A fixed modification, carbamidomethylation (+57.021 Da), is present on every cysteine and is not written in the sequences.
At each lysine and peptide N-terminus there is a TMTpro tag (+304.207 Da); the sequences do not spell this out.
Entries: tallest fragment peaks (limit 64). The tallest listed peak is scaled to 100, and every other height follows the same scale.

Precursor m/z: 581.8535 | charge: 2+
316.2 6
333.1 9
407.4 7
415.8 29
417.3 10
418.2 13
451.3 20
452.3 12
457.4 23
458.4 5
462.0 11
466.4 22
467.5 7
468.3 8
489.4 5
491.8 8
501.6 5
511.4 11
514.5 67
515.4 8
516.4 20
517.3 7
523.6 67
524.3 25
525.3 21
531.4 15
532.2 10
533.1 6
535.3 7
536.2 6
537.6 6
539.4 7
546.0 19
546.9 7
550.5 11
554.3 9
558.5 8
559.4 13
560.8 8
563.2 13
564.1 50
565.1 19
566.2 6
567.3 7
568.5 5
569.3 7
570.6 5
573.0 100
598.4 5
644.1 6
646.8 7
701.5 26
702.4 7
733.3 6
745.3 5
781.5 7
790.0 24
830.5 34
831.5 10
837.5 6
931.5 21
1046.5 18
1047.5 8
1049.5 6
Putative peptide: LLGLETNV
Confidence: 98%
Intensity explained: 26%
Protein match: Rho guanine nucleotide exchange factor 26 (ARHGEF26, Q96DR7)
Position in protein: 864-871
Species: Homo sapiens
Neutral mass: 1161.692 Da
Order taken from the database: G3-L4, N7-V8
Annotated peaks:
316.2 y3-NH3
333.1 y3
418.2 b1
462.0 y4
531.4 b2
573.0 precursor-H2O++
701.5 b4
702.4 b4 13C
745.3 y7
830.5 b5
831.5 b5 13C
931.5 b6

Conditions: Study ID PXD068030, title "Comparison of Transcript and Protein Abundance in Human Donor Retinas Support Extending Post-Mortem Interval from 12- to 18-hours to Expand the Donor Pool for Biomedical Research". Sampled organism(s): Homo sapiens. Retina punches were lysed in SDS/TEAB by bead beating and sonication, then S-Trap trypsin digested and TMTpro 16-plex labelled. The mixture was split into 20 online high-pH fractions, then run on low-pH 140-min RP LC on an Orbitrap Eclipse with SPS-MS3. Recorded for this sample: material: retina (macular punch inferior to fovea); mixed in multiplex: post-mortem interval 12 h and 18 h, 7 donors; fraction: high pH fraction 25% acetonitrile. Digestion protease: trypsin. Fragmentation was carried out by CID, with Orbitrap Eclipse as the instrument. Low-resolution MS/MS; allow 0.5 m/z on fragment masses.